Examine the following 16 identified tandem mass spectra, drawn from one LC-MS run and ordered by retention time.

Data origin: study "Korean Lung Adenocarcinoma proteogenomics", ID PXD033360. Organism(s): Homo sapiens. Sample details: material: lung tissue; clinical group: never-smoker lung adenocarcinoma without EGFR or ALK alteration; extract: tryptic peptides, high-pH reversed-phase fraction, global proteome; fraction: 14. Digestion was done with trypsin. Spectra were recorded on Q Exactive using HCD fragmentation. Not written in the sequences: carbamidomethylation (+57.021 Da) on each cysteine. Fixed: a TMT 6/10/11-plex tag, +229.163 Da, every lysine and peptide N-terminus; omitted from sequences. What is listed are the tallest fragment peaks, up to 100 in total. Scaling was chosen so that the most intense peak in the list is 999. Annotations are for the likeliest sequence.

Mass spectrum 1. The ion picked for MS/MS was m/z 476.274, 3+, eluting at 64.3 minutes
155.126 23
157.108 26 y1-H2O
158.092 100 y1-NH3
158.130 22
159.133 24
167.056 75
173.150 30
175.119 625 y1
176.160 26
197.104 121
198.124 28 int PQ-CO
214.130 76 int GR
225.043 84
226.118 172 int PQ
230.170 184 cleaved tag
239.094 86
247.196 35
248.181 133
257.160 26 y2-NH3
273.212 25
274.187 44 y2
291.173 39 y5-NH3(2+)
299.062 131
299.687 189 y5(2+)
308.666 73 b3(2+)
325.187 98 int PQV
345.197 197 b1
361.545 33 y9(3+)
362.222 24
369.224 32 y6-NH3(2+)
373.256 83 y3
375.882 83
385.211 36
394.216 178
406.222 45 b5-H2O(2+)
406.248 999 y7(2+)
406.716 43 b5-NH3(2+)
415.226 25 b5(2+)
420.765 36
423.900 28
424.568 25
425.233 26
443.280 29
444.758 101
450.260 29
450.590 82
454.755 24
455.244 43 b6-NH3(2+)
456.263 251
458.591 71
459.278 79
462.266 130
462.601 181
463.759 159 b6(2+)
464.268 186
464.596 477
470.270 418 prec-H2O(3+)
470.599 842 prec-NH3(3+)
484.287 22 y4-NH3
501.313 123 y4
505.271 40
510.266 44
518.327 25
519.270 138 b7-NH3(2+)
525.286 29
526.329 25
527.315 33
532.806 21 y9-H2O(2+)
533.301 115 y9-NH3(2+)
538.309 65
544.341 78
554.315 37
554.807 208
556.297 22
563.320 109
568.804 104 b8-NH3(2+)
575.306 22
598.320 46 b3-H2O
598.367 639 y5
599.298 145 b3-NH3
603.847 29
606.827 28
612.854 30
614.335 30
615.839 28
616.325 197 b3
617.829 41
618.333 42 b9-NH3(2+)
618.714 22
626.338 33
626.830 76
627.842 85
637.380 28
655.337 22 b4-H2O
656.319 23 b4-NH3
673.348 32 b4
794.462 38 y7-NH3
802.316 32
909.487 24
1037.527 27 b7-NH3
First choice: DRDGRPQVVR (firm)
Precursor neutral mass: 1425.800 Da
Order taken from the database: R2-D3

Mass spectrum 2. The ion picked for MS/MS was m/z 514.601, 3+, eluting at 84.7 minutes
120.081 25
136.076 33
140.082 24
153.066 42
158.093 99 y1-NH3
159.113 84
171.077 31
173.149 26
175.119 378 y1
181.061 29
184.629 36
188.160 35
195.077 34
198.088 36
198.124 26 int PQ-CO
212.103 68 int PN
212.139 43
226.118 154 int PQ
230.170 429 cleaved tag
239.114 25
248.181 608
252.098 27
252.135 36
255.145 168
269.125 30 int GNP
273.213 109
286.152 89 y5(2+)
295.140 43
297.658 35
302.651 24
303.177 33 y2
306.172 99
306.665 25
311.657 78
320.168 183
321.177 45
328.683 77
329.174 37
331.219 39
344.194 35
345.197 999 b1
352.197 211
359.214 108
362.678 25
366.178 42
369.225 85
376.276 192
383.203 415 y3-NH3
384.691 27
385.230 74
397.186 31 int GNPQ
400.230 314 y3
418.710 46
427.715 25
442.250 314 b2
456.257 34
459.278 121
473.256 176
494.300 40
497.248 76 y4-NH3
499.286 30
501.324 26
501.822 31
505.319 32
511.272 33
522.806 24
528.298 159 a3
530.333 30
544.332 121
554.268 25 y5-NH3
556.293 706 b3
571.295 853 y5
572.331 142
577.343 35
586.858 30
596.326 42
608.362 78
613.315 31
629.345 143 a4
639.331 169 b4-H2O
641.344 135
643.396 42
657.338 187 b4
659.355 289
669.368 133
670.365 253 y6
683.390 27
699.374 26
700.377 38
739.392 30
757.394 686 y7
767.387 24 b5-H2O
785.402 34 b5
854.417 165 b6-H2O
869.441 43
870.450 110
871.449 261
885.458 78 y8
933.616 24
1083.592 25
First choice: DPNTQSVGNPQR (firm)
Precursor neutral mass: 1540.781 Da
Order taken from the database: G8-N9

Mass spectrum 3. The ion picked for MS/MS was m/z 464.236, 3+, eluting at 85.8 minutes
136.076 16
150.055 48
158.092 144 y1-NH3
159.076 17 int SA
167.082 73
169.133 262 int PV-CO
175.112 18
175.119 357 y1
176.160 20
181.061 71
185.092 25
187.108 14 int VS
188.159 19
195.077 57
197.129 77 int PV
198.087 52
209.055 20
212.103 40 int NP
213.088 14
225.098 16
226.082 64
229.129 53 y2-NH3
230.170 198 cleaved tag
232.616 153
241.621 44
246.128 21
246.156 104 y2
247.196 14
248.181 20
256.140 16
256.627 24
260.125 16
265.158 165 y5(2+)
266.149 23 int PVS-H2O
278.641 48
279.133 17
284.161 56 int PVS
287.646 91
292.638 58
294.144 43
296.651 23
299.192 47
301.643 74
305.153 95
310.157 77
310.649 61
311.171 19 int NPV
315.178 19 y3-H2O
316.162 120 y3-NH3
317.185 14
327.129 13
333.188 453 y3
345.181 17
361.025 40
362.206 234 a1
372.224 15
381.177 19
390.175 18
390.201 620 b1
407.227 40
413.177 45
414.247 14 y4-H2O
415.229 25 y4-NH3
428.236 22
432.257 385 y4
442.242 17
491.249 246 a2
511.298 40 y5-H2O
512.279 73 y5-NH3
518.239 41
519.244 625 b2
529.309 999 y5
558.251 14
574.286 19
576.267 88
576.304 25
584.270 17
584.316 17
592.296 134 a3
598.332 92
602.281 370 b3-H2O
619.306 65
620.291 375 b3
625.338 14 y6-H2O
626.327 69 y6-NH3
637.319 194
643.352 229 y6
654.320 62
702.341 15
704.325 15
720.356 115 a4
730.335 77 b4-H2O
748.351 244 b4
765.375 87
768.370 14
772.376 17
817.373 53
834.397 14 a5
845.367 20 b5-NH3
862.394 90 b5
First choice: CETQNPVSAR (firm)
Precursor neutral mass: 1389.686 Da
Order taken from the database: none

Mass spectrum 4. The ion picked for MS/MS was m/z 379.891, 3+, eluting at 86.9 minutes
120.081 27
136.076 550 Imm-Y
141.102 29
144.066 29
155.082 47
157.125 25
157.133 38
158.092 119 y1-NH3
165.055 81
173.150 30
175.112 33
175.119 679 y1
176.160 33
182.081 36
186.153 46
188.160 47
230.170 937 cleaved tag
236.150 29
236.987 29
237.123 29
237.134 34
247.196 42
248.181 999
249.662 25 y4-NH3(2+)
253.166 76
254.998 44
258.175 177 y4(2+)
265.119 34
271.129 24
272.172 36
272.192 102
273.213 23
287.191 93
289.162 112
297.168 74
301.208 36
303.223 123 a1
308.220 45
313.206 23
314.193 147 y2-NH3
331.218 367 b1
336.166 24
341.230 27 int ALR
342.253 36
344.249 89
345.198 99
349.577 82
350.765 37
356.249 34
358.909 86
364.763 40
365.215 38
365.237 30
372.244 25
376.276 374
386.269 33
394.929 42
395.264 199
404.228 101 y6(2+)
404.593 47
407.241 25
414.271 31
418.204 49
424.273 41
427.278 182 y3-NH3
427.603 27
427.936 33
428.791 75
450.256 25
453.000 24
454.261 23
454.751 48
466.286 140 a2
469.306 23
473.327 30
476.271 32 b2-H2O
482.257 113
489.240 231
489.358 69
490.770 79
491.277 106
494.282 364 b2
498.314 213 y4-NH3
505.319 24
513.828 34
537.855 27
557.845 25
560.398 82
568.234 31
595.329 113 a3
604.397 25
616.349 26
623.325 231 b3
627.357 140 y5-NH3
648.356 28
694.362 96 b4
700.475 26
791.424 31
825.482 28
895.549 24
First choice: TYEALRR (good)
Precursor neutral mass: 1136.651 Da
Order taken from the database: L5-R6

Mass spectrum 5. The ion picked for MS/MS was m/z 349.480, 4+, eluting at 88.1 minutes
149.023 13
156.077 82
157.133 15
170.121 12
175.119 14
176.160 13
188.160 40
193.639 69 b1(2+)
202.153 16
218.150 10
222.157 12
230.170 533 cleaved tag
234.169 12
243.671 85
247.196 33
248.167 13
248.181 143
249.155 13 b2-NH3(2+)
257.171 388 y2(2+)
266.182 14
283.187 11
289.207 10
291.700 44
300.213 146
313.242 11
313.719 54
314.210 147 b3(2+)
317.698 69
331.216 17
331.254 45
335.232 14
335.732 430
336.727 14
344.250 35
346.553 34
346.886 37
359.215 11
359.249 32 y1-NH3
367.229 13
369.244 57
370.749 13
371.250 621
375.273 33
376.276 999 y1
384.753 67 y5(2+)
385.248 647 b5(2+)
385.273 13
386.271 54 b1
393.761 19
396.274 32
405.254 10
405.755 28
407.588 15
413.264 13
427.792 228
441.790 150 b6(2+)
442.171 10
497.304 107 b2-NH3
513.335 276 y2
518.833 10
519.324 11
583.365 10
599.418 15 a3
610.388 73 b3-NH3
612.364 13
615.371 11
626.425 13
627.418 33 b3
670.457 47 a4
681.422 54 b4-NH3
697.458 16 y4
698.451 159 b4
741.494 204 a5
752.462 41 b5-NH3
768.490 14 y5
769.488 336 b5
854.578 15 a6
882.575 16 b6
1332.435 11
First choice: RQIAAIHK (firm)
Precursor neutral mass: 1393.891 Da
Order taken from the database: Q2-I3

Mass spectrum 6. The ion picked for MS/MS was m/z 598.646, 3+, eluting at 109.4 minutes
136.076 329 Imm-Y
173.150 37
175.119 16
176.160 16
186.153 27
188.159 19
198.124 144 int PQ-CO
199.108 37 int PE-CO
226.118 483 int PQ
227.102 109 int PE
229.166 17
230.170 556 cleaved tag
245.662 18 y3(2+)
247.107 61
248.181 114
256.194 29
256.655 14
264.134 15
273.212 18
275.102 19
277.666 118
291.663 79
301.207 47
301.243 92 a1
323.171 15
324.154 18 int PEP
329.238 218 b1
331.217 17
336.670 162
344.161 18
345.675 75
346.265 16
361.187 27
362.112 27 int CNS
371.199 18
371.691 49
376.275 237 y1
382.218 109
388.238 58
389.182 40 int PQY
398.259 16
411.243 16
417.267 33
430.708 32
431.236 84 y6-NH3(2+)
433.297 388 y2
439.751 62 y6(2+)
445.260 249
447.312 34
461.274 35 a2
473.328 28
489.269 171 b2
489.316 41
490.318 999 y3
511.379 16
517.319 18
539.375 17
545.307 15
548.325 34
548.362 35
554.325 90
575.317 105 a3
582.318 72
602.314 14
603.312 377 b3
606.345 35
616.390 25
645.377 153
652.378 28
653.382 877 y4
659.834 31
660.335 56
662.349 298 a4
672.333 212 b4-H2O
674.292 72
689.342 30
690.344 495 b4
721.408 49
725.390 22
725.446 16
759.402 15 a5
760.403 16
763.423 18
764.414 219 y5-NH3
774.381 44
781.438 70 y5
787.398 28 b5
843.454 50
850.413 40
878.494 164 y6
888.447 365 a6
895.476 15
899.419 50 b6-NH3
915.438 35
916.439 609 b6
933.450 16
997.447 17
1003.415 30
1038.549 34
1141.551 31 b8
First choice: VCNSPEPQYGGK (firm)
Precursor neutral mass: 1792.916 Da
Order taken from the database: none

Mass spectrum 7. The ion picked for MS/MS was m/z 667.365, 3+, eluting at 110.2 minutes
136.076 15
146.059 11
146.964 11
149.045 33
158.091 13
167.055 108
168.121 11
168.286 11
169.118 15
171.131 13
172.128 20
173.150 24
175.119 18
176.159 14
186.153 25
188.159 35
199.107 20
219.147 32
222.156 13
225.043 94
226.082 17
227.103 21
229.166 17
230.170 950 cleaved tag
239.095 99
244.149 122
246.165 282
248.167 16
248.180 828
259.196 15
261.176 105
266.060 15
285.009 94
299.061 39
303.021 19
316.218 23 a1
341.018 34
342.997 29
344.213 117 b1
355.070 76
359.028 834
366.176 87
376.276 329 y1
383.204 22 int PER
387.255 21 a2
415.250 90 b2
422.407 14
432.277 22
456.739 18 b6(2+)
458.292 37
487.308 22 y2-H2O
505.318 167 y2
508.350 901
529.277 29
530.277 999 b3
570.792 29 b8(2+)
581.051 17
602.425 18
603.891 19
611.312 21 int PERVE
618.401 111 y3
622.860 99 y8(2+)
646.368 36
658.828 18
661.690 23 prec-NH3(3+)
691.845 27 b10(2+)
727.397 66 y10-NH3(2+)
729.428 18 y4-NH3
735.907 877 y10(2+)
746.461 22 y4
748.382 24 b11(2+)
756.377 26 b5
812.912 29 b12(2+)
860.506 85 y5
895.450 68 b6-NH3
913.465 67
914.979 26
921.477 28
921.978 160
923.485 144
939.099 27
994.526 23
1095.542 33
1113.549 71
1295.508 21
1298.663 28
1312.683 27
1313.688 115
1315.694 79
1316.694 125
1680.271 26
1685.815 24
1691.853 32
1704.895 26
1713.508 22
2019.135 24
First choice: NADPERVENQIEK (firm)
Precursor neutral mass: 1999.073 Da
Order taken from the database: P4-E5, V7-E8

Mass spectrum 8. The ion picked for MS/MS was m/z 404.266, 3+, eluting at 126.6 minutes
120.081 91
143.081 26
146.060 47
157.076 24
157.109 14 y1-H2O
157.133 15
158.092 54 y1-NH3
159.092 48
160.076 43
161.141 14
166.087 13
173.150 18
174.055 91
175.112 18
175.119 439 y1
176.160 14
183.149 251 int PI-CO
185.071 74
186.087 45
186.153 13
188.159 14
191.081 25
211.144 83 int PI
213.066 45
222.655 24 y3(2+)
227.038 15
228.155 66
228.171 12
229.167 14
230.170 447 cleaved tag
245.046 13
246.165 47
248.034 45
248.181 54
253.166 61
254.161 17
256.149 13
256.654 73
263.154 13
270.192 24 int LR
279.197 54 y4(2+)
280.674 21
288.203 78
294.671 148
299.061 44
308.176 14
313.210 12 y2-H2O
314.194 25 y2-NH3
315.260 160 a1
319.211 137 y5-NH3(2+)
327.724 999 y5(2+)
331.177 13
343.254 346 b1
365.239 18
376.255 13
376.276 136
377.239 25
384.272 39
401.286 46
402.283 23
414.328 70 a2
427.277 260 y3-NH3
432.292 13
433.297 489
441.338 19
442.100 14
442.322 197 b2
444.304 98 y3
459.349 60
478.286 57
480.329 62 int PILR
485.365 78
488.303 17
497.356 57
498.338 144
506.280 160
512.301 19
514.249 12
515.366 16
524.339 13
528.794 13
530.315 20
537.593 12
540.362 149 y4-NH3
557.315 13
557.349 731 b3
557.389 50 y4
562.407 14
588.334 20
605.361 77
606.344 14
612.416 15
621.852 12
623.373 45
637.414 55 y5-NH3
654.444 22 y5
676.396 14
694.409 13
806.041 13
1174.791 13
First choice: LVDPILRR (firm)
Precursor neutral mass: 1209.776 Da
Order taken from the database: L6-R7

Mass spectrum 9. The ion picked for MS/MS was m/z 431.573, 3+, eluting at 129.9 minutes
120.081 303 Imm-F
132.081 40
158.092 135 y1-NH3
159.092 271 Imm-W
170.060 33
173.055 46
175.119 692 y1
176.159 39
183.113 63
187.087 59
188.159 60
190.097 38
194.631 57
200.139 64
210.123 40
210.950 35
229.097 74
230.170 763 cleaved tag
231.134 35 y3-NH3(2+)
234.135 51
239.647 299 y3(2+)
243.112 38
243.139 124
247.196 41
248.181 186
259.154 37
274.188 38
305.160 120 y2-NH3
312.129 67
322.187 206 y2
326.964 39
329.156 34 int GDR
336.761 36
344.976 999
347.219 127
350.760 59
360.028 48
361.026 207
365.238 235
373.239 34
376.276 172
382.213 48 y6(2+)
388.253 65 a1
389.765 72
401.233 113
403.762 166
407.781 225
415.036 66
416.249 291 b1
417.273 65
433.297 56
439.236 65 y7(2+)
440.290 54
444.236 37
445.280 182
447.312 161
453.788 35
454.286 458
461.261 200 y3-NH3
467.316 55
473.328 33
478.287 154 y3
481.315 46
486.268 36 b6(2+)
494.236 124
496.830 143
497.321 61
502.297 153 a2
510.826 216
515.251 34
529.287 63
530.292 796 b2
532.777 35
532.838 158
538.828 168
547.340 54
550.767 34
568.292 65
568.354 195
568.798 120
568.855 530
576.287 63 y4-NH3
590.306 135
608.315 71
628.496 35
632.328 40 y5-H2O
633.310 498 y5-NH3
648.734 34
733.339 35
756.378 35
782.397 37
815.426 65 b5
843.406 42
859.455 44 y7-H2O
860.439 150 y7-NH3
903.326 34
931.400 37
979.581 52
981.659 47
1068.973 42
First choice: WNIGDRFR (firm)
Precursor neutral mass: 1291.697 Da
Order taken from the database: I3-D5

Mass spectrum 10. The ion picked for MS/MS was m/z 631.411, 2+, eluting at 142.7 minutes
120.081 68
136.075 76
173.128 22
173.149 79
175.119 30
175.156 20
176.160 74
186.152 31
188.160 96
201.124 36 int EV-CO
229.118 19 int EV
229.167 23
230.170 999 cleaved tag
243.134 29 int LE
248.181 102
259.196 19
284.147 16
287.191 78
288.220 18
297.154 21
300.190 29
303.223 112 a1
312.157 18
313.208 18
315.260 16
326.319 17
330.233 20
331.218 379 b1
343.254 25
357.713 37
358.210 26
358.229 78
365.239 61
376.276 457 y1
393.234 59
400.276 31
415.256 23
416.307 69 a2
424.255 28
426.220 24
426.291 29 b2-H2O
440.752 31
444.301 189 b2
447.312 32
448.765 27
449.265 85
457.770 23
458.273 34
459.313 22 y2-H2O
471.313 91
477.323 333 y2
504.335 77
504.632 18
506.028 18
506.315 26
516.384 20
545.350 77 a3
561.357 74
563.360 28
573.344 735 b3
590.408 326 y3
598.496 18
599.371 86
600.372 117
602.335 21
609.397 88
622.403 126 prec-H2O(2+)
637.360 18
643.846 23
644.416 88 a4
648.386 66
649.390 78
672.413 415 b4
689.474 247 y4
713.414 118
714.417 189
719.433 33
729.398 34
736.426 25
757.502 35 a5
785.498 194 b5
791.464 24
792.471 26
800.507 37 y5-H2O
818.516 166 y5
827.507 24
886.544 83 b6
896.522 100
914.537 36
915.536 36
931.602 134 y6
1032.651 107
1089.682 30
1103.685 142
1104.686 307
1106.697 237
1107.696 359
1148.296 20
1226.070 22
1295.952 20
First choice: TLEVLTK (firm)
Precursor neutral mass: 1260.807 Da
Order taken from the database: none

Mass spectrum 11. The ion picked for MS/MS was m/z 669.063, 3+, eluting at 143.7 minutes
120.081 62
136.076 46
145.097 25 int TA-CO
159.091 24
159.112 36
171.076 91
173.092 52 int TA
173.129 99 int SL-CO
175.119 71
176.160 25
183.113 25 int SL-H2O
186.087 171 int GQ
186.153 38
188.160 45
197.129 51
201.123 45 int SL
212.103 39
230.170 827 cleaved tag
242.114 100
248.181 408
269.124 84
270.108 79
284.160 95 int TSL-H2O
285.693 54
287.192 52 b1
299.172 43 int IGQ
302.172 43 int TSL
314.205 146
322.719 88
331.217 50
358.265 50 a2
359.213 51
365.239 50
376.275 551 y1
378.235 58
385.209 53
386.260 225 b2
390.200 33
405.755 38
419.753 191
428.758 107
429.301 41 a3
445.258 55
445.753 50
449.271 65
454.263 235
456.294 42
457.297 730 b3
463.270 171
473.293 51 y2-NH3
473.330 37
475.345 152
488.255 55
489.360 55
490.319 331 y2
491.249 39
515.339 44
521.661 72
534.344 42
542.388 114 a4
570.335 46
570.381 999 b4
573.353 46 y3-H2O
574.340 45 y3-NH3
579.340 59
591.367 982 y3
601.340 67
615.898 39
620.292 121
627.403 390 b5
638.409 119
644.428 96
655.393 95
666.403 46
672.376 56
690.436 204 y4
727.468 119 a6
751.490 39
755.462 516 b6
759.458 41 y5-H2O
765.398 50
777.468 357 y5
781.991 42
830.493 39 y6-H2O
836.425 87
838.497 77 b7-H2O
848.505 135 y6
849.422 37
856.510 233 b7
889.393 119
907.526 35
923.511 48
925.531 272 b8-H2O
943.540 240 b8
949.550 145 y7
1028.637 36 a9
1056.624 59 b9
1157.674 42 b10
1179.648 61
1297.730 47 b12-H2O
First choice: GVAIGQTSLTASVTNK (firm)
Precursor neutral mass: 2004.167 Da
Order taken from the database: none

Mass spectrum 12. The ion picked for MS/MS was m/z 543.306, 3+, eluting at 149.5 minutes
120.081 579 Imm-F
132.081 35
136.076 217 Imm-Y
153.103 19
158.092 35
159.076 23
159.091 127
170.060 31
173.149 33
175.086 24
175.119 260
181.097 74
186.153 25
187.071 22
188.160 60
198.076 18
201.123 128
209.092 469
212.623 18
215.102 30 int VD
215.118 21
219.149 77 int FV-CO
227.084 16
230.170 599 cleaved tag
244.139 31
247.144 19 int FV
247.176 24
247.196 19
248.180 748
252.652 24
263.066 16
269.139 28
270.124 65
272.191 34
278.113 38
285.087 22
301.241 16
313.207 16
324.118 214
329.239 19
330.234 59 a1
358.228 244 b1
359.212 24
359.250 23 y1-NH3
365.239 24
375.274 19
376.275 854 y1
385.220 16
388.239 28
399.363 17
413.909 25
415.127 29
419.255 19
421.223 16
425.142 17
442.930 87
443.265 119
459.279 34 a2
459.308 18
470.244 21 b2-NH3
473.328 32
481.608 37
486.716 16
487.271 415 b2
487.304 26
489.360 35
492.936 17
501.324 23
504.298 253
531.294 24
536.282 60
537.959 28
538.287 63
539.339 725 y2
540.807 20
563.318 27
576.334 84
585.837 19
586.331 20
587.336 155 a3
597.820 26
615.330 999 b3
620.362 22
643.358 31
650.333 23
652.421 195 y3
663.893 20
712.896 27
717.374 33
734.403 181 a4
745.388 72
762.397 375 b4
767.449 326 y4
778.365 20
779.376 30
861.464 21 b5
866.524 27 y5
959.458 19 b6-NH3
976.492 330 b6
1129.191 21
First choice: QEQFVDLYK (firm)
Precursor neutral mass: 1626.896 Da
Order taken from the database: none

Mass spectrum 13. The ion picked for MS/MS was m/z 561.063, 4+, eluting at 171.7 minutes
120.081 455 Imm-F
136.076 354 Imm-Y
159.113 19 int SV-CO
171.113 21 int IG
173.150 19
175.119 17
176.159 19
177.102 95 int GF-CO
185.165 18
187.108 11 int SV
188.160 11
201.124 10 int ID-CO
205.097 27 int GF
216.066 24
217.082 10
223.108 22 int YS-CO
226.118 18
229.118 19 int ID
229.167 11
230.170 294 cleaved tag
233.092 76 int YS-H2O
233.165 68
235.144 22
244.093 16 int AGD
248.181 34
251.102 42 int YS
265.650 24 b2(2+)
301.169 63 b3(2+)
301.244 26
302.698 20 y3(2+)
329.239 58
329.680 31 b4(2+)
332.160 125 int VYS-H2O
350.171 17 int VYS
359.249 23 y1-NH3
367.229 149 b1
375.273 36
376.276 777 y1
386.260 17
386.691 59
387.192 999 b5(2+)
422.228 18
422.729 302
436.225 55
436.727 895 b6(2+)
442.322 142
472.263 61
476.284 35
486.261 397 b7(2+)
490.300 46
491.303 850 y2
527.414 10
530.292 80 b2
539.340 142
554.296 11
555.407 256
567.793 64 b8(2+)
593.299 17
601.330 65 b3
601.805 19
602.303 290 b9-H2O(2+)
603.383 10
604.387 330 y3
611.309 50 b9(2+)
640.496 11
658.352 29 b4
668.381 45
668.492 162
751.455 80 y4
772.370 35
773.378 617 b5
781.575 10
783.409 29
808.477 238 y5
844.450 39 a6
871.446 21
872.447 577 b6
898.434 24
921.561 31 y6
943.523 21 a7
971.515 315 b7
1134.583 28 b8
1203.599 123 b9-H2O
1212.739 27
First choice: HYAGDVVYSVIGFIDK (firm)
Precursor neutral mass: 2240.223 Da
Order taken from the database: none
Probably mixed in: VLLLIDDEYK, 3+, precursor 560.34. Ions: b2 442.322, y2 539.340, b3 555.407, y3 668.381, b4 668.492, b5 781.575, y4 783.409, y5 898.434

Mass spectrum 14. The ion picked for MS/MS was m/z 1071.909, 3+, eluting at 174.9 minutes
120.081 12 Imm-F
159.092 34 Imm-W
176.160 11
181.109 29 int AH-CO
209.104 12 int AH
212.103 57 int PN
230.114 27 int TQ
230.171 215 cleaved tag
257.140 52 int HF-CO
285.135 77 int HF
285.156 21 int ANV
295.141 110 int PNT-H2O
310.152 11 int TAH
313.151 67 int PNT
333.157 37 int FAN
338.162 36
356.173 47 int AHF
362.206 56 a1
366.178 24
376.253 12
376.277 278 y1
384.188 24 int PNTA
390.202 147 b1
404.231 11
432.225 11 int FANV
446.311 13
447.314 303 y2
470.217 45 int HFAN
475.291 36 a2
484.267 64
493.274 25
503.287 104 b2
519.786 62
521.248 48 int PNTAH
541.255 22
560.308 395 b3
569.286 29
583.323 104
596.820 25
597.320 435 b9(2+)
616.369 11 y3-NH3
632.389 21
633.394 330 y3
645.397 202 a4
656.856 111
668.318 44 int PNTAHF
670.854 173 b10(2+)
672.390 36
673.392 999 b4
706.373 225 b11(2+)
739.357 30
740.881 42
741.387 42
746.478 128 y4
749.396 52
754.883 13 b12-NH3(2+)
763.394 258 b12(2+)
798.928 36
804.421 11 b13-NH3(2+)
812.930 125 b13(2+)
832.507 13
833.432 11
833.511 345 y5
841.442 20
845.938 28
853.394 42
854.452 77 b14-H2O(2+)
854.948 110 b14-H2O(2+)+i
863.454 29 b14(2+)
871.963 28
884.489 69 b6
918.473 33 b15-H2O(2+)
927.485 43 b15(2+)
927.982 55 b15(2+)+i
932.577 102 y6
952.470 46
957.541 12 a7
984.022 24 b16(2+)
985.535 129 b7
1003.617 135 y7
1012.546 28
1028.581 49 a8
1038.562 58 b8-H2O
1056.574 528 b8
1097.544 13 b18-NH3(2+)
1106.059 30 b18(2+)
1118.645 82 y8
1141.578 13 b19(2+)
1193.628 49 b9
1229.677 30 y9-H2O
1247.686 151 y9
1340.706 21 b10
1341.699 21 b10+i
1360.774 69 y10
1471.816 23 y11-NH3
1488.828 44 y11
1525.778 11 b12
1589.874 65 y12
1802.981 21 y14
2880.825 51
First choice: CLGIPNTAHFANVTQIEDAVSLWAK (firm)
Precursor neutral mass: 3212.705 Da
Order taken from the database: P5-N6

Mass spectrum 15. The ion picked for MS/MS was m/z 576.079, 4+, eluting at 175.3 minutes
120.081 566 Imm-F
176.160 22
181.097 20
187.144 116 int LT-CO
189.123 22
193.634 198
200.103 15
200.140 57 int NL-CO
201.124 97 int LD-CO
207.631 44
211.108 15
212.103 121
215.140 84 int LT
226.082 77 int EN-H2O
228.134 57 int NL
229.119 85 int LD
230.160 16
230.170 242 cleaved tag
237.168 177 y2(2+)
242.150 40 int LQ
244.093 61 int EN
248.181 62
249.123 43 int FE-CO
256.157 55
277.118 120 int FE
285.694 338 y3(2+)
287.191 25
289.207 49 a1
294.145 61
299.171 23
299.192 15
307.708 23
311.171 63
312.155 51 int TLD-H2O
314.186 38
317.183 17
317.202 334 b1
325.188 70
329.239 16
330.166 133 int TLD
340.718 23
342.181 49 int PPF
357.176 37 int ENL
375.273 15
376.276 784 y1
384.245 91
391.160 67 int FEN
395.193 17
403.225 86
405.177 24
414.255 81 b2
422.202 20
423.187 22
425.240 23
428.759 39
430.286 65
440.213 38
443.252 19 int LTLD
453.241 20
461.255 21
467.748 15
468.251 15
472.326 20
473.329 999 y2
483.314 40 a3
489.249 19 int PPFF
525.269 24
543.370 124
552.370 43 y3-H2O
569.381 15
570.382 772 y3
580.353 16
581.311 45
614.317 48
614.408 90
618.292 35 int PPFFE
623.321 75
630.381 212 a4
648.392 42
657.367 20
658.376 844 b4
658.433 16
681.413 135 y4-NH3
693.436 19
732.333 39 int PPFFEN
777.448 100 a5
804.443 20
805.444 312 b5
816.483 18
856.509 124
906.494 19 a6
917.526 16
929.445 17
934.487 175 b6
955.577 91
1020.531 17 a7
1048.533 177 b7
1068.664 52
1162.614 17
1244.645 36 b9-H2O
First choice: SPPFFENLTLDLQPPK (firm)
Precursor neutral mass: 2300.287 Da
Order taken from the database: P3-F4, L8-Q13

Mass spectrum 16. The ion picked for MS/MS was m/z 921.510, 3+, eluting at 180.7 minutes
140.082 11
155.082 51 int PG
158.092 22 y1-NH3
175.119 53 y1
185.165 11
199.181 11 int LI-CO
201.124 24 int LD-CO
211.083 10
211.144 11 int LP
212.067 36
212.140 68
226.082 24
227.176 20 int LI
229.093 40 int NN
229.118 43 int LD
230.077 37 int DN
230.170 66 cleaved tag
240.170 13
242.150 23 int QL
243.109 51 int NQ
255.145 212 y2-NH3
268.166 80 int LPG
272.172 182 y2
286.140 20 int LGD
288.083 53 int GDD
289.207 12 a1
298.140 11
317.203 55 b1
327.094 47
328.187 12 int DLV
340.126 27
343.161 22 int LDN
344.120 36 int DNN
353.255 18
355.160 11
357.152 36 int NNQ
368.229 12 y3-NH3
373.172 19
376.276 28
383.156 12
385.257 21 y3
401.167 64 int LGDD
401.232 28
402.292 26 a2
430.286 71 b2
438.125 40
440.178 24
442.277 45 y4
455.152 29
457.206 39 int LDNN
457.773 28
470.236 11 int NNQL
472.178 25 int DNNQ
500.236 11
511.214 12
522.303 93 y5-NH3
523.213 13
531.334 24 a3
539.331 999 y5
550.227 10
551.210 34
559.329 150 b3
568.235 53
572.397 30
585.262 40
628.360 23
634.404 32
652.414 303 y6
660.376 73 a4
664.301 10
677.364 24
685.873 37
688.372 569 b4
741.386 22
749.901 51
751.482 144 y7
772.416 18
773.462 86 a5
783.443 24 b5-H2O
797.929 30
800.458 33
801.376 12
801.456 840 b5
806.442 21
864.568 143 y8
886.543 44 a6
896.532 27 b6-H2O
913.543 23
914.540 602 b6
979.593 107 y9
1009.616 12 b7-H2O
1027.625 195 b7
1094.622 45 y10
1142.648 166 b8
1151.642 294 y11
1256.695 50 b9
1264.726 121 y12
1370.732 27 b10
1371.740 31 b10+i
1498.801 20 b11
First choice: SLEELILDNNQLGDDLVLPGLPR (firm)
Precursor neutral mass: 2761.508 Da
Order taken from the database: none